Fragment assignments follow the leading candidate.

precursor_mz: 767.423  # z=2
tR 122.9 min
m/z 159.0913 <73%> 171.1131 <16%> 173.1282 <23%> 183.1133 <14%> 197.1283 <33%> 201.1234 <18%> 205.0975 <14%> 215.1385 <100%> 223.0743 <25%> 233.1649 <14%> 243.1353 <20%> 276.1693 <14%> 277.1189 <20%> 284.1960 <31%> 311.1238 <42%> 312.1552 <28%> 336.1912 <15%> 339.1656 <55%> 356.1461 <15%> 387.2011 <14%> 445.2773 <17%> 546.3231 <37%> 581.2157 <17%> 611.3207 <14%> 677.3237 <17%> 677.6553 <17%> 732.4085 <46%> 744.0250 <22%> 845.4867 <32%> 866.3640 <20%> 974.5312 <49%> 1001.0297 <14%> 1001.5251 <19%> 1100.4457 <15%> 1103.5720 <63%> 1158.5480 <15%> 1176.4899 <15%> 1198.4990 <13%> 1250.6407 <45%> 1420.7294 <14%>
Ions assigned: 159.0913 W immonium, 1103.5720 y9, 974.5312 y8, 732.4085 y6, 1250.6407 y10, 546.3231 y5, 845.4867 y7, 284.1960 b3, 445.2773 y4, 171.1131 b2
Peptide: LGLFEELWTAQVK
Match confidence: 90%
Elemental formula: C73H112N16O20 | Calculated mass: 1532.8239 Da | Cleavages seen: 8 of 12 | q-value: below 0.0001 | Measured neutral mass: 1532.831 Da | Order not fixed by the main ion series: L1-G2, A10-K13

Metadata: The sample comes from Cricetulus griseus. Conditions of this sample: strain: CHO-K1 (monoclonal antibody producing); material: cells; medium: SFM-II; treatment: 37 °C (no shift). Protease: trypsin. Tandem mass spectra were obtained on Orbitrap Eclipse by means of HCD fragmentation.